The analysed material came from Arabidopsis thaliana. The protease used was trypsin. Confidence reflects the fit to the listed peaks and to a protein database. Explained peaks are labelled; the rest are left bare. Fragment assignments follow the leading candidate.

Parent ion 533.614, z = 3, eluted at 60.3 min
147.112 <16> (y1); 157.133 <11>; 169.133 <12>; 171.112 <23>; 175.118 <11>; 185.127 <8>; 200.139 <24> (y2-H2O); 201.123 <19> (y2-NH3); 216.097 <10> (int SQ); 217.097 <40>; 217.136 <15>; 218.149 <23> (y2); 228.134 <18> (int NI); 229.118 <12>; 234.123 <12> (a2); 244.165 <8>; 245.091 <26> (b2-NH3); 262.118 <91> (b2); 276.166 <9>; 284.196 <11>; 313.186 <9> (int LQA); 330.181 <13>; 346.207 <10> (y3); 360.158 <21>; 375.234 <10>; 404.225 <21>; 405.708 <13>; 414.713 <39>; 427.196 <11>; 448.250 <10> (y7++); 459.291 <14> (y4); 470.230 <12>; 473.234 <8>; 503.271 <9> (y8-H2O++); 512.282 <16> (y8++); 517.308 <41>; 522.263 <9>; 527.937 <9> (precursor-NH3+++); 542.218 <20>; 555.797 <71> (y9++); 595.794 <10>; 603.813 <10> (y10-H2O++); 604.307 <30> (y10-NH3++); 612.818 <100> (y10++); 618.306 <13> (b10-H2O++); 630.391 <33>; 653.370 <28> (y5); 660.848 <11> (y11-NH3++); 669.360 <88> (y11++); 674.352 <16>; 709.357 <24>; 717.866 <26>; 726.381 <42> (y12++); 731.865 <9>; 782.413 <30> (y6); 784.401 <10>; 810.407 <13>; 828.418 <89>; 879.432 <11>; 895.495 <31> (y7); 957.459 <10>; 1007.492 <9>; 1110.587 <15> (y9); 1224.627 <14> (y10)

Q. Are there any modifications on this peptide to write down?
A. Yes. To report: carbamidomethylation on H9.

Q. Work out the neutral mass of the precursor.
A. It is 1597.820 Da, since (m/z − 1.00728) × 3 gives that value.

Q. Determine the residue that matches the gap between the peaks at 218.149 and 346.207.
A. Taking the difference yields 128.058, in agreement with glutamine (Q), residue mass 128.059.

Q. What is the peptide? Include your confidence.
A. FNINSQLEH(cam)LQAK, probability 90%

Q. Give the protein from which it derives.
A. Uncharacterized protein At3g23325 (At3g23325, Q9LW64), residues 7 to 19; it is shared, with other genes numbering 3.

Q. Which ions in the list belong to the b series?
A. b2.